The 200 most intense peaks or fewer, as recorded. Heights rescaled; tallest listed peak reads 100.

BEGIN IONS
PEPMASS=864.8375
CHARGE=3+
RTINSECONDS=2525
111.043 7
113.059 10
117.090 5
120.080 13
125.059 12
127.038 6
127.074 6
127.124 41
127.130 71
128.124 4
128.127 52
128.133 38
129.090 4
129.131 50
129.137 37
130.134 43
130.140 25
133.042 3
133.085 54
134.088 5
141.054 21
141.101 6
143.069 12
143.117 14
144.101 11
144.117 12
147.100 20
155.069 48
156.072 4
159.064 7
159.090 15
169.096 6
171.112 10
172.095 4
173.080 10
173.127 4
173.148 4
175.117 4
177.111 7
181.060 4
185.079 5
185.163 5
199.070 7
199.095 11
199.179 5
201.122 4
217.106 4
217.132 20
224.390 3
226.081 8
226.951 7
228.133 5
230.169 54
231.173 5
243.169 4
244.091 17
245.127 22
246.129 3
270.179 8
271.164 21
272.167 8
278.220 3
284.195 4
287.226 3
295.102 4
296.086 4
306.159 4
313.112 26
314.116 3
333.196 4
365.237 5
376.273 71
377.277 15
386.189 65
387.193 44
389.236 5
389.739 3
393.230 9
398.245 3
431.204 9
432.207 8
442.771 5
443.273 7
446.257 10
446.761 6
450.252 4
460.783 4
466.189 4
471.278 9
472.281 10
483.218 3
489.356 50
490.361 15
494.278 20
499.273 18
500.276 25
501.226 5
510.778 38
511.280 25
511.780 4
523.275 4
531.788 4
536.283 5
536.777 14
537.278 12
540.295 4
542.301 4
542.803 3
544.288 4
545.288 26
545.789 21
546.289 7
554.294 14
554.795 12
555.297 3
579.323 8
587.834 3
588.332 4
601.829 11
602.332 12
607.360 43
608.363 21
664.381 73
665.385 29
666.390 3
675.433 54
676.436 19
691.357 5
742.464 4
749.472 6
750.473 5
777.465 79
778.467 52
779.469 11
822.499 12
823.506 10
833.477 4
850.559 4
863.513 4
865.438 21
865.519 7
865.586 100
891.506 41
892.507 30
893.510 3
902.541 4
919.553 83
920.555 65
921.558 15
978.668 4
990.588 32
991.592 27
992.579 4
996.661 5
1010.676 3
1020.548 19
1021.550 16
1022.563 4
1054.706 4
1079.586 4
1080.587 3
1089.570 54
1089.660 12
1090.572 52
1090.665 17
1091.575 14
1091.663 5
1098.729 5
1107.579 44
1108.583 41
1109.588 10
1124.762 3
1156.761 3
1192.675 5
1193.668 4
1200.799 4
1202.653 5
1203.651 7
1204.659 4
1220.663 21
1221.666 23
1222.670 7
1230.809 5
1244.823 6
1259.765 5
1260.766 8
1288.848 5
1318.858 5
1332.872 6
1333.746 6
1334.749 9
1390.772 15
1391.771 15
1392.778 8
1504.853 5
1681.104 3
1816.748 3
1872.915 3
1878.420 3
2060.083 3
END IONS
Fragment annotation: 376.273: y1 +K[+229.1629], 489.356: y2 +L, 675.433: y3 +W, 822.499: y4 +F, 919.553: y5 +P, 990.588: y6 +A, 1089.660: y7 +V, 1259.765: y9 +GI, 393.230: b1 +[+229.1629]-Y, 494.278: b2 +T, 607.360: b3 +I, 664.381: b4 +G, 777.465: b5 +L, 891.506: b6 +N, 1020.548: b7 +E, 1107.579: b8 +S, 1220.663: b9 +L, 1333.746: b10 +L, 1390.772: b11 +G, 1089.570: b8-H2O, 1202.653: b9-H2O, 365.237: a1, 749.472: a5, 863.513: a6, 1079.586: a8, 1192.675: a9, 141.101: int AP-CO, 143.117: int IG-CO, 169.096: int AP, 171.112: int IG, 173.127: int SL-CO, 201.122: int SL, 217.132: int PF-CO, 226.081: int NE-H2O, 228.133: int LN, 244.091: int NE, 245.127: int PF, 270.179: int GIV, 284.195: int IGL, 431.204: int PFW, 544.288: int PFWL, 120.080: immonium F, 159.090: immonium W, 230.169: intact tag, 127.124: reporter, 127.130: reporter, 128.124: reporter, 128.127: reporter, 128.133: reporter, 129.131: reporter, 129.137: reporter, 130.134: reporter, 130.140: reporter, 231.173: intact tag isotope, 246.129: int PF isotope, 377.277: y1 isotope, 490.361: y2 isotope, 608.363: b3 isotope, 665.385: b4 isotope, 666.390: b4 2nd isotope, 676.436: y3 isotope, 750.473: a5 isotope, 778.467: b5 isotope, 779.469: b5 2nd isotope, 823.506: y4 isotope, 892.507: b6 isotope, 893.510: b6 2nd isotope, 920.555: y5 isotope, 921.558: y5 2nd isotope, 991.592: y6 isotope, 1021.550: b7 isotope, 1080.587: a8 isotope, 1090.572: b8-H2O isotope, 1091.575: b8-H2O 2nd isotope, 1108.583: b8 isotope, 1109.588: b8 2nd isotope, 1193.668: a9 isotope, 1203.651: b9-H2O isotope, 1204.659: b9-H2O 2nd isotope, 1221.666: b9 isotope, 1222.670: b9 2nd isotope, 1334.749: b10 isotope, 1391.771: b11 isotope, 1392.778: b11 2nd isotope
Best candidate: [+229.1629]-YTIGLNESLLGIVAPFWLK[+229.1629]
Certainty: very strong
Mods: a TMT 6/10/11-plex tag on the N-terminus and a TMT 6/10/11-plex tag on K19
Precursor neutral mass: 2591.491 Da
Residues the ladder does not order: none

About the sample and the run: They suggest casein labelled with tandem mass tags (TMT) and measured in four runs, possibly as a method or standard test. Digestion of the proteins employed trypsin. Fragmentation mode: HCD.